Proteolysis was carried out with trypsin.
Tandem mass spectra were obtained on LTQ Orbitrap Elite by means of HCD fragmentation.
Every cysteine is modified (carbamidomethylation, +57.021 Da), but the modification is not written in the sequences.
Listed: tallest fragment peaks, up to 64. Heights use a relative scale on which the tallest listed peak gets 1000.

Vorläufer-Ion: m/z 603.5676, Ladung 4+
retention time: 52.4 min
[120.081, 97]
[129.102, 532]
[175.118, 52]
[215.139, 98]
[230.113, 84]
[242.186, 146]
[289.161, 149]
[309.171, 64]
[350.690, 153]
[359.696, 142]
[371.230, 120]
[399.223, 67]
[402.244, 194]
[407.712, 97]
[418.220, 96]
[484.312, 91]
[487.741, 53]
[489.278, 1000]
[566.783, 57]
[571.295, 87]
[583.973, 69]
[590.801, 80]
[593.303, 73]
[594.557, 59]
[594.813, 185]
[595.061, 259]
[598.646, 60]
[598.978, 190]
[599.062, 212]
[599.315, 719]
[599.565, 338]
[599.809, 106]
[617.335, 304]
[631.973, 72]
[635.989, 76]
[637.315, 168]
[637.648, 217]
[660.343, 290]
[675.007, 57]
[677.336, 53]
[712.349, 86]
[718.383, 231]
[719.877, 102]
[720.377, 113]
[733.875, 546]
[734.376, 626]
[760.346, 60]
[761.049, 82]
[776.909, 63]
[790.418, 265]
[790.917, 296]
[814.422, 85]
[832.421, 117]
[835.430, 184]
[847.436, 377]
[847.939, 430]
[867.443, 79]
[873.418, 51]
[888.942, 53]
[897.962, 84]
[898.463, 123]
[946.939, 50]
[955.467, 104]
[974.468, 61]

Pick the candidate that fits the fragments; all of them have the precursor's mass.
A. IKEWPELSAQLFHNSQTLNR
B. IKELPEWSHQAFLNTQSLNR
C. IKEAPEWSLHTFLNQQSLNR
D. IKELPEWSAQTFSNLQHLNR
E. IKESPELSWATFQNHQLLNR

B
The b and y ion matches total 10 for A, 18 for B, 12 for C, 6 for D and 7 for E.

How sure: 99%
Identified fragments: 175.118 -> y1; 289.161 -> y2; 402.244 -> y3; 489.278 -> y4; 617.335 -> y5; 309.171 -> y5^2; 718.383 -> y6; 359.696 -> y6^2; 832.421 -> y7; 242.186 -> b2; 371.230 -> b3; 484.312 -> b4; 660.343 -> b11^2; 733.875 -> b12^2; 790.418 -> b13^2; 847.436 -> b14^2; 897.962 -> b15^2; 598.978 -> b15^3; 350.690 -> y6-H2O^2; 814.422 -> y7-H2O; 407.712 -> y7-H2O^2; 955.467 -> y16-H2O^2; 599.062 -> precursor-H2O^4; 599.315 -> precursor-NH3^4; 230.113 -> TQ internal; 120.081 -> Imm-F; 599.565 -> precursor-NH3^4 iso1; 734.376 -> b12^2 iso1; 790.917 -> b13^2 iso1; 847.939 -> b14^2 iso1; 898.463 -> b15^2 iso1